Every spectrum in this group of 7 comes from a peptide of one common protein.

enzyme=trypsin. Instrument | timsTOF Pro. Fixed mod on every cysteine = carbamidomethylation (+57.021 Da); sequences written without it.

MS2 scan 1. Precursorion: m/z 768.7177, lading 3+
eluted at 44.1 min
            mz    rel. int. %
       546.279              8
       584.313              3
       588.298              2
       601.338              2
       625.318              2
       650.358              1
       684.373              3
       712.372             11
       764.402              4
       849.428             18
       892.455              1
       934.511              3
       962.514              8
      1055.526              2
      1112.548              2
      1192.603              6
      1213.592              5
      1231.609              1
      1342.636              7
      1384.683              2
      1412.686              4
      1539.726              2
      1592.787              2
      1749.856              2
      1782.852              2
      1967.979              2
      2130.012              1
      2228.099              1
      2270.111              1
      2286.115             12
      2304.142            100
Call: RNEALQHIETGYQNQLAYR - 99%
Fragment ions: 2304.142 is precursor, 849.428 is b7, 712.372 is b6, 546.279 is b9^2, 962.514 is b8, 1342.636 is y11, 1192.603 is b10, 1213.592 is y10, 1412.686 is b12, 764.402 is y6, 684.373 is a6, 584.313 is b5, 1055.526 is y8, 1782.852 is b15, 625.318 is b11^2, 1592.787 is y13, 1112.548 is y9, 1384.683 is a12, 588.298 is b10-NH3^2, 892.455 is y7, 1231.609 is b11-H2O, 2130.012 is b18, 650.358 is y5

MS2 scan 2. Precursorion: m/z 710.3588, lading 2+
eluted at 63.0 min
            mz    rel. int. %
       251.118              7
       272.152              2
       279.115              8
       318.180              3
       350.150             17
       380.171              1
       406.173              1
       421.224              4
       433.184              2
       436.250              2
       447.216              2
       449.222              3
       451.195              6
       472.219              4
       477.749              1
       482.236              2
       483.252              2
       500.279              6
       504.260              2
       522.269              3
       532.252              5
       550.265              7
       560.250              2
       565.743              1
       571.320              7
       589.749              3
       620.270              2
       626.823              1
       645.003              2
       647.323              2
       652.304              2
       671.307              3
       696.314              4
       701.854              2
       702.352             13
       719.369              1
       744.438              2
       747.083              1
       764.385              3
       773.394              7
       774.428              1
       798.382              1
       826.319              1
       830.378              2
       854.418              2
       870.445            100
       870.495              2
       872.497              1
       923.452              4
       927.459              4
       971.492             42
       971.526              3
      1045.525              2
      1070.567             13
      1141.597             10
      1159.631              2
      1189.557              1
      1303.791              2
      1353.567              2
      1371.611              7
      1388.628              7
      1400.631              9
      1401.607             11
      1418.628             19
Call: MFAVTPAMAPVER - 99%
Fragment ions: 870.445 is y8, 971.492 is y9, 350.150 is b3, 1070.567 is y10, 702.352 is y6, 1141.597 is y11, 279.115 is b2, 251.118 is a2, 773.394 is y7, 550.265 is b5, 571.320 is y5, 500.279 is y4, 532.252 is b5-H2O, 421.224 is a4, 449.222 is b4, 318.180 is int(FAV), 522.269 is a5, 647.323 is b6, 483.252 is y4-NH3

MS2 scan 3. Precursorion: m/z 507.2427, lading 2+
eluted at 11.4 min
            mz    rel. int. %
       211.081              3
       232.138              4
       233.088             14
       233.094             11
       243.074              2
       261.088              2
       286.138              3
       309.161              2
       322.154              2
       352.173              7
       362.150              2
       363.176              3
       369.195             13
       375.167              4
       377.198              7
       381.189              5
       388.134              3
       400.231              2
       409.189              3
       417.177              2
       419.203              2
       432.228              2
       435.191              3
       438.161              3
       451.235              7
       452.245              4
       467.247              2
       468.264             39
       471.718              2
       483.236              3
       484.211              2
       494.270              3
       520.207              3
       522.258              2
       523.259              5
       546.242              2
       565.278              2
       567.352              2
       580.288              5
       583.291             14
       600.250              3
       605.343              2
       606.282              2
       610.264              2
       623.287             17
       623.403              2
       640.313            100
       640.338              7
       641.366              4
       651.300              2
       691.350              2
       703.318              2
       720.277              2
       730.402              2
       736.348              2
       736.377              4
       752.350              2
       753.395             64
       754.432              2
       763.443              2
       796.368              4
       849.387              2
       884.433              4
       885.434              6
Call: EMIGDVHGR - 99%
Fragment ions: 640.313 is y6, 753.395 is y7, 468.264 is y4, 623.287 is y6-NH3, 583.291 is y5, 369.195 is y3, 233.094 is a2, 451.235 is y4-NH3, 377.198 is y7^2, 352.173 is y3-NH3, 232.138 is y2, 736.377 is y7-NH3, 884.433 is y8, 286.138 is int(IGD), 261.088 is b2, 565.278 is y5-H2O, 417.177 is int(MIGD), 243.074 is b2-H2O

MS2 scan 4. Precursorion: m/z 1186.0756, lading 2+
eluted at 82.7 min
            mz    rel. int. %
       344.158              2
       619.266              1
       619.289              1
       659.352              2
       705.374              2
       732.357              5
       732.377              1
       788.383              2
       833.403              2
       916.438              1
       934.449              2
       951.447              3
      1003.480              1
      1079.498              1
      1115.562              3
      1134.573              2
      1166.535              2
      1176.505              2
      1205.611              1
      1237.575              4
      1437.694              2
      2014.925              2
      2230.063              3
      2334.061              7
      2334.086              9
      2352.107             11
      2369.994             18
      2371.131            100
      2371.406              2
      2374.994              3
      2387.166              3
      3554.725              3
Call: AATIM[+15.9949]DITTSLASQYEDQLQR - 99%
Fragment ions: 2371.131 is precursor, 732.357 is b7, 1237.575 is y10, 951.447 is y7, 1437.694 is y12, 1134.573 is b11, 659.352 is y5, 1166.535 is y9, 2014.925 is y17, 833.403 is b8, 788.383 is y6, 934.449 is b9, 1205.611 is b12, 916.438 is b9-H2O, 1003.480 is b10-H2O, 619.289 is y10^2, 1079.498 is y8, 619.266 is b6

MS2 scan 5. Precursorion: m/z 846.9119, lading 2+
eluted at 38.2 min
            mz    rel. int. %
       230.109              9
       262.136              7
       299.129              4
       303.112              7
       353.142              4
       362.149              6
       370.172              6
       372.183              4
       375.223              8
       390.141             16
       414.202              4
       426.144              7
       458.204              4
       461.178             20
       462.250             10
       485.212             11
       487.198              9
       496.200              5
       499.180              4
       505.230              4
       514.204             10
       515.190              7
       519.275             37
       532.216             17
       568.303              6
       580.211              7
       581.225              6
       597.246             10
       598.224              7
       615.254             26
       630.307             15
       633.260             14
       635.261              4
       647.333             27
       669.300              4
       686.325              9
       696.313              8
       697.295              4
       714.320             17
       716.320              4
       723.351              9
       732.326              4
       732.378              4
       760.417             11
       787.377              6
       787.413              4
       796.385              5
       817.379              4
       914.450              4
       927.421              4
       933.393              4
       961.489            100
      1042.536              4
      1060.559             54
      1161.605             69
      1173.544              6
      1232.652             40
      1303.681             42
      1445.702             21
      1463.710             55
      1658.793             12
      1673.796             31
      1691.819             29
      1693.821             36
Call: TQCAATVNSLQGSIDK - 99%
Fragment ions: 961.489 is y9, 1161.605 is y11, 1463.710 is y14, 1060.559 is y10, 1303.681 is y13, 1232.652 is y12, 519.275 is y5, 647.333 is y6, 615.254 is b6-H2O, 1445.702 is y14-H2O, 461.178 is b4, 532.216 is b5, 714.320 is b7-H2O, 390.141 is b3, 630.307 is y6-NH3, 633.260 is b6, 760.417 is y7, 514.204 is b5-H2O, 462.250 is y4, 230.109 is b2, 723.351 is y14-H2O^2, 375.223 is y3, 303.112 is int(CAA), 262.136 is y2, 515.190 is b5-NH3, 787.377 is y15-H2O^2, 362.149 is a3, 796.385 is y15^2, 933.393 is b9, 732.326 is b7, 1042.536 is y10-H2O

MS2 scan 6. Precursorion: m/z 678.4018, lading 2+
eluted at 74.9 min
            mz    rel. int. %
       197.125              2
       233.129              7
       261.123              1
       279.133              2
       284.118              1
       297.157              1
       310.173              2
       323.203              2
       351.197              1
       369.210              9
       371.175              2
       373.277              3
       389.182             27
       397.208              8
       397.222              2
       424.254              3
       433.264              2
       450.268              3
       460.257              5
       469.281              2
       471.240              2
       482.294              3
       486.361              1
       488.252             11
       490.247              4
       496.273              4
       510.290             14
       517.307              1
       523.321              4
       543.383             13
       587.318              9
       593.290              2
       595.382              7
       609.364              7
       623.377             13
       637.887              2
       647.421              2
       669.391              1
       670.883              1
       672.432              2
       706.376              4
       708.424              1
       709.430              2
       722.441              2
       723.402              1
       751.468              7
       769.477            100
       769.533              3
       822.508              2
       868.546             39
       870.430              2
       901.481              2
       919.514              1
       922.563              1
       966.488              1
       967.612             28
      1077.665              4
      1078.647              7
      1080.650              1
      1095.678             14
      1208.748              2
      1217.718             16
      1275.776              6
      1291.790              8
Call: M[+15.9949]LQVVPEGLLIK - 99%
Fragment ions: 769.477 is y7, 868.546 is y8, 967.612 is y9, 389.182 is b3, 510.290 is int(PEGLL), 1095.678 is y10, 543.383 is y5, 488.252 is b4, 587.318 is b5, 397.208 is int(PEGL), 751.468 is y7-H2O, 1078.647 is y10-NH3, 233.129 is a2, 460.257 is a4, 523.321 is b5-CH4SO, 1077.665 is y10-H2O, 424.254 is b4-CH4SO, 373.277 is y3, 870.430 is b8, 672.432 is y6, 371.175 is b3-H2O, 197.125 is b2-CH4SO, 1208.748 is y11, 261.123 is b2, 486.361 is y4, 919.514 is b9-CH4SO, 966.488 is b9-NH3, 669.391 is precursor-H2O^2

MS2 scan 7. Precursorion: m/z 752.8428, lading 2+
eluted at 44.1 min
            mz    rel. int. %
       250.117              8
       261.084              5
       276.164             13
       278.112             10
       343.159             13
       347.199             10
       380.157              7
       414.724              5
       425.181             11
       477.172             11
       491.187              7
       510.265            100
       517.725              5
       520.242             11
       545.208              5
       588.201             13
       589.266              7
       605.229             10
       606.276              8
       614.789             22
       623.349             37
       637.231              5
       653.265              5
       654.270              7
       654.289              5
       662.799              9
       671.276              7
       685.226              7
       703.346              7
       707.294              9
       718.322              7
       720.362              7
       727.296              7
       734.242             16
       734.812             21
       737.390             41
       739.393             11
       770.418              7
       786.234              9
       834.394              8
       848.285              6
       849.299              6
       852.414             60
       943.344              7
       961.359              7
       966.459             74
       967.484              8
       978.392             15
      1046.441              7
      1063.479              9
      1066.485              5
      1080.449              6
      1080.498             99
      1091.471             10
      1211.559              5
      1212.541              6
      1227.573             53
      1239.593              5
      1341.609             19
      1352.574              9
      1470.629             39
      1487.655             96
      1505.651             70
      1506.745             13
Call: YNFNNDNLYATR - 99%
Fragment ions: 510.265 is y4, 1080.498 is y9, 966.459 is y8, 852.414 is y7, 1227.573 is y10, 737.390 is y6, 623.349 is y5, 1341.609 is y11, 978.392 is b8-NH3, 343.159 is int(DNL), 276.164 is y2, 425.181 is b3, 347.199 is y3, 278.112 is b2, 1063.479 is y9-NH3, 662.799 is y11-NH3^2, 250.117 is a2, 834.394 is y7-H2O, 720.362 is y6-NH3, 491.187 is int(FNND), 261.084 is b2-NH3, 653.265 is b5

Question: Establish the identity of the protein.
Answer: Complement C3-like (LOC116042833, A0A8C9X3F2, Sander lucioperca).